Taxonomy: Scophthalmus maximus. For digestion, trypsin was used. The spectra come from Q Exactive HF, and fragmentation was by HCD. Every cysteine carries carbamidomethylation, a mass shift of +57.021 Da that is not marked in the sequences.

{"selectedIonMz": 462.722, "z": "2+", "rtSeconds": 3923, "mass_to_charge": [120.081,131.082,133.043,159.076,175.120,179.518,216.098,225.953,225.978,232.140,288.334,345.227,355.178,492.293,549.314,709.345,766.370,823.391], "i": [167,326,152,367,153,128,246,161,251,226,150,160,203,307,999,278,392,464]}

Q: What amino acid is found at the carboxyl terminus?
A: That is arginine (R).

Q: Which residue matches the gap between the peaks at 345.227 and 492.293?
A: Between the peaks lies a gap of 147.066, matching phenylalanine (F), for which the residue mass is 147.068.

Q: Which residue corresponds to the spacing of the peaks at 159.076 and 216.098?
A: They sit 57.022 apart, and that matches glycine (G) (residue mass 57.021).

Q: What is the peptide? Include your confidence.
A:
#1 TGGCGFLGR (prob. 99%)

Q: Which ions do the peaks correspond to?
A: imm(F) 120.081, a(2) 131.082, imm(C(cam)) 133.043, b(2) 159.076, y(1) 175.120, b(3) 216.098, y(2) 232.140, y(3) 345.227, y(6)++ 355.178, y(4) 492.293, y(5) 549.314, y(6) 709.345, y(7) 766.370, y(8) 823.391